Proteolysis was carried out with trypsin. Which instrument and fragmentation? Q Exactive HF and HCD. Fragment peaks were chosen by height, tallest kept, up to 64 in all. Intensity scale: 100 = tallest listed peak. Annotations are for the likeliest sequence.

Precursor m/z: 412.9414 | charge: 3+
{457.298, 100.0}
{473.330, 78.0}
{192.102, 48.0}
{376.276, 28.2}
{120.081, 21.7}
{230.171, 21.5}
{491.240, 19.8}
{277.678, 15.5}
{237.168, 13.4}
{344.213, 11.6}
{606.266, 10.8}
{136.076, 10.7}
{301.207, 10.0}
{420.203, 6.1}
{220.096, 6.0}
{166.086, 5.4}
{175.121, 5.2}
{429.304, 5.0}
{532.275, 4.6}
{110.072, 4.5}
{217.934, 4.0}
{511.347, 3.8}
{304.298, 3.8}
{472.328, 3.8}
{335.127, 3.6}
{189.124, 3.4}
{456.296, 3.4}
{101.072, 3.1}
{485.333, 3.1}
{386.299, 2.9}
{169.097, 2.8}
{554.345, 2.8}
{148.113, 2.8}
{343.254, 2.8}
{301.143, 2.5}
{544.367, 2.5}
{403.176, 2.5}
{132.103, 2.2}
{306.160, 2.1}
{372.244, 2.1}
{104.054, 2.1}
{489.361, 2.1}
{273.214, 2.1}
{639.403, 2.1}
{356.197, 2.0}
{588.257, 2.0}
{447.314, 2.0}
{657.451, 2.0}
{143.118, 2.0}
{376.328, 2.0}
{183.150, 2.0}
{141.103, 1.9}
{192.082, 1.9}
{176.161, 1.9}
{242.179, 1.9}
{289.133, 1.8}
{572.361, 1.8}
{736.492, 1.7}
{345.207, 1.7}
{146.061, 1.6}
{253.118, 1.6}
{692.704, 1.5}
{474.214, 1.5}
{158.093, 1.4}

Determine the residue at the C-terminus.
Lysine, K.

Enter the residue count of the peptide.
Length: 7 residues.

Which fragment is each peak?
y1 at 376.276, y2 at 473.330, y2 2+ at 237.168, b1 at 344.213, b2 at 457.298, a2 at 429.304, whole tag at 230.171

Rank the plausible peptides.
[TMT6plex]-NLPPLPK[TMT6plex] (probable, 95%)

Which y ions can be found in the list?
y1 and y2.